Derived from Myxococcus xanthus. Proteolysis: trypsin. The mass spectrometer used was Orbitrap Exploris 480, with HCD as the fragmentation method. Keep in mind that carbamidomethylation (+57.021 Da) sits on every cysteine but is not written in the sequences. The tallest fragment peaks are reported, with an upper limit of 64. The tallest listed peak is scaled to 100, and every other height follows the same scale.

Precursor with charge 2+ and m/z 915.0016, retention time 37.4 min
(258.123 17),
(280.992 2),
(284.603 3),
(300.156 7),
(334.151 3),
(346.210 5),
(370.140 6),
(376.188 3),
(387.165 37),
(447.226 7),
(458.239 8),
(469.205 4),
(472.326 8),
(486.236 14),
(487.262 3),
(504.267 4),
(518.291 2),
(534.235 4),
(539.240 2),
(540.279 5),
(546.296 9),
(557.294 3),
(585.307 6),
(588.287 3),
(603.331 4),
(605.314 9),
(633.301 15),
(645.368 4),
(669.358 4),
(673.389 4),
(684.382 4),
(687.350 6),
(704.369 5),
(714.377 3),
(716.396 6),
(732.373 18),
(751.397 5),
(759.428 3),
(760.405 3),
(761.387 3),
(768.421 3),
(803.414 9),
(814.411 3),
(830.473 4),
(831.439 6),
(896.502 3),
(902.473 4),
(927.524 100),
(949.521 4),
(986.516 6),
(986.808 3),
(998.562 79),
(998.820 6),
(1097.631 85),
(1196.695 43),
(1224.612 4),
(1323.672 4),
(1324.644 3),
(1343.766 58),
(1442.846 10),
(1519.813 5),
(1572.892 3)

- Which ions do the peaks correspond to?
  472.326: y4
759.428: y7
830.473: y8
927.524: y9
998.562: y10
1097.631: y11
1196.695: y12
1343.766: y13
1442.846: y14
258.123: b2
387.165: b3
486.236: b4
633.301: b5
732.373: b6
831.439: b7
902.473: b8
458.239: a4
300.156: AEV internal
346.210: VFV internal
376.188: EVF internal
447.226: AEVF internal

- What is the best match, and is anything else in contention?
    WAEVFVVAPATADLLAR (prob. 99%)

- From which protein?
  Coenzyme A biosynthesis bifunctional protein CoaBC (coaBC, Q1D455), residues 84 to 100.